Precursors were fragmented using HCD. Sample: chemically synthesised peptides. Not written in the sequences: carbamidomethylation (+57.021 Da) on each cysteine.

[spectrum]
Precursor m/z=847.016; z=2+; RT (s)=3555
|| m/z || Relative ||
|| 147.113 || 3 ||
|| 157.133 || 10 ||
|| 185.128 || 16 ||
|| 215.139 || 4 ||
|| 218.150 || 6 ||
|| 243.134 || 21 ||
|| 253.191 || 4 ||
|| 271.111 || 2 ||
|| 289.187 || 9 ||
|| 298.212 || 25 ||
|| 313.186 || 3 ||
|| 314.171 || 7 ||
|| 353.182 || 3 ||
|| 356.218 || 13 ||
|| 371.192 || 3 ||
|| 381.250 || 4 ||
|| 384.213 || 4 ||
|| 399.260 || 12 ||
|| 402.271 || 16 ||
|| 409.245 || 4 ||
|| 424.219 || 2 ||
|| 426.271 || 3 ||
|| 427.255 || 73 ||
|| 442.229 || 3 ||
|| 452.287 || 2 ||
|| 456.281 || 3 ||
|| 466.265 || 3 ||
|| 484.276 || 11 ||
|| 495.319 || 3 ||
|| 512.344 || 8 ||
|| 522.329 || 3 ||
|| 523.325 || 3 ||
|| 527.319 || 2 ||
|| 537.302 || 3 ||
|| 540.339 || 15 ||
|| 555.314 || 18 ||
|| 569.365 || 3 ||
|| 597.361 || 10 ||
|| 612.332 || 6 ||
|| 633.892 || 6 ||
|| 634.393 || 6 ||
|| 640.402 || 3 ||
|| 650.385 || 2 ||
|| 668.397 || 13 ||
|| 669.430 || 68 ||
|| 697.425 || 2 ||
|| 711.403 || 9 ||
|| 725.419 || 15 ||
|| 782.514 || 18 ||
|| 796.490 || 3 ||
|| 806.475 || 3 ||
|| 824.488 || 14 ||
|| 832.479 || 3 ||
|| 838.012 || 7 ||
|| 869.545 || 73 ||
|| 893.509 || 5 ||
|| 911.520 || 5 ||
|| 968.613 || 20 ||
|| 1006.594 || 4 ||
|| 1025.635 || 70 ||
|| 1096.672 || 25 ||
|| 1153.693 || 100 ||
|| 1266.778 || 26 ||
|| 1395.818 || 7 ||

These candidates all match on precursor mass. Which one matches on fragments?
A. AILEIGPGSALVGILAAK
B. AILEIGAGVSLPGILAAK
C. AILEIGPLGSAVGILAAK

B, AILEIGAGVSLPGILAAK.

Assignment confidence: almost certain, 99%
Fragment matches: 1153.693 [y13], 427.255 [b4], 869.545 [y9], 1025.635 [y11], 669.430 [y7], 1266.778 [y14], 1096.672 [y12], 298.212 [b3], 243.134 [int(LE)], 968.613 [y10], 782.514 [y8], 185.128 [b2], 402.271 [y4], 725.419 [b8], 540.339 [b5], 824.488 [b9], 668.397 [b7], 356.218 [int(ILE)], 399.260 [a4], 157.133 [a2], 597.361 [b6], 289.187 [y3], 512.344 [a5], 838.012 [prec-H2O++], 1395.818 [y15], 634.393 [y14++ isotope], 218.150 [y2], 633.892 [y14++], 893.509 [b10-H2O], 911.520 [b10], 381.250 [int(LPGI)], 1006.594 [b11-H2O], 215.139 [int(LE-CO)], 409.245 [b4-H2O], 371.192 [int(EIGA)], 640.402 [a7], 569.365 [a6], 426.271 [y9-H2O++], 806.475 [b9-H2O], 523.325 [int(PGILAA)], 522.329 [b5-H2O], 796.490 [a9], 147.113 [y1], 697.425 [a8], 452.287 [int(PGILA)], 650.385 [b7-H2O]